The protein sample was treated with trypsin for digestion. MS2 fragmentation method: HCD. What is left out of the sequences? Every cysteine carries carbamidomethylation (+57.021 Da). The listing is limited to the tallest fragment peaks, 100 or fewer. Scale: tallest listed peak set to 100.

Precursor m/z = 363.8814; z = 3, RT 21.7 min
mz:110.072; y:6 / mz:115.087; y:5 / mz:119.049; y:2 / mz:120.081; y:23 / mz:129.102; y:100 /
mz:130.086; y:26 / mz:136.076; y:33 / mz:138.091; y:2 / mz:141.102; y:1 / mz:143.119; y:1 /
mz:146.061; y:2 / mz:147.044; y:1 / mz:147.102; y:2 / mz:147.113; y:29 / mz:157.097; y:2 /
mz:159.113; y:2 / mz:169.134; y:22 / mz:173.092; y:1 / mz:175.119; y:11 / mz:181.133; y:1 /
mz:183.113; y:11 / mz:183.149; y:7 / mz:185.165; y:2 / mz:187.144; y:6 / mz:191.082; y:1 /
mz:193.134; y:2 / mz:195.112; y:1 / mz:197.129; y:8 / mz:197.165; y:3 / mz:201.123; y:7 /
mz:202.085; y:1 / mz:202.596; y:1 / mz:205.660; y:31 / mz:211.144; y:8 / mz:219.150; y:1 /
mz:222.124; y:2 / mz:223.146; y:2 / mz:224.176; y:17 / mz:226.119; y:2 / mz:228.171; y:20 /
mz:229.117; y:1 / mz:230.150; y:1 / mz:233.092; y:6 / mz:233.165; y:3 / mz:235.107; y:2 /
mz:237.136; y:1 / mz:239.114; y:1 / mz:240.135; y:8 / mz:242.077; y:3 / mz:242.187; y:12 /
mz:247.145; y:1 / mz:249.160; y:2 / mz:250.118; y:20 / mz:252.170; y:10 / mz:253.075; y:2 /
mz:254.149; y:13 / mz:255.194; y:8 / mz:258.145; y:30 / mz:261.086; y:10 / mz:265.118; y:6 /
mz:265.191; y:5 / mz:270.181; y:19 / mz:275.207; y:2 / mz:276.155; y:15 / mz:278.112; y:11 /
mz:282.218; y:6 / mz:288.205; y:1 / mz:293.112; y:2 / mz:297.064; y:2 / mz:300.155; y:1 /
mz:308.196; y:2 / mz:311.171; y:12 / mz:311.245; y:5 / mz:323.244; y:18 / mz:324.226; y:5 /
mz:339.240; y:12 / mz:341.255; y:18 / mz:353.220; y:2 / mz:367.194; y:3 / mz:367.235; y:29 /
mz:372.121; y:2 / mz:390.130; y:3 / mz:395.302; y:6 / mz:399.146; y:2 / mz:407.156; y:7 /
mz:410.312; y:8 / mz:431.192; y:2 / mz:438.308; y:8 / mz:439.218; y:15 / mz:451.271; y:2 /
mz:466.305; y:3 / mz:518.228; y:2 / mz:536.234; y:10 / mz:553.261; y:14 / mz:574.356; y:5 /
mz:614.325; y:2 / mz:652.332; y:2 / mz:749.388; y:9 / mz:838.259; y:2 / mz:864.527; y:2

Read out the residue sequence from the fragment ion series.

Precursor (3+) at m/z 363.8814: neutral mass 1088.622 Da.

y series | from C-terminus | start H2O + H+ (19.018):
y1 147.113: +128.095 = K
y2 276.155: +129.042 = E
y3 439.218: +163.063 = Y
y4 553.261: +114.043 = N
y5 652.332: +99.071 = V
y6 749.388: +97.056 = P
How far from the last y ion to MH+? 340.24 = an unresolved gap

b series, read from the N-terminus, beginning at a proton (1.007):
b2 228.171: +227.164 = possibly K + V
b3 341.255: +113.084 = L/I
b4 438.308: +97.053 = P

That gives {227.164}LPVNYEK; these steps do not settle the rest. Each L may be isoleucine.

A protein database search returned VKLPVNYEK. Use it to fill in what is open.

Gap 227.164 -> VK (227.163)
Its calculated mass is 1088.623 Da, and the precursor gives 1088.622.

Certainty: near certain
Fragment matches:
y1-H2O 129.102
y1-NH3 130.086
imm. Y 136.076
y1 147.113
b2-NH3 211.144
b2 228.171
y2-H2O 258.145
y2 276.155
internal PVN 311.171
b3-H2O 323.244
b3-NH3 324.226
internal KLP 339.240
b3 341.255
internal NYE 407.156
a4 410.312
b4 438.308
y3 439.218
y4-NH3 536.234
y4 553.261
y5 652.332
y6 749.388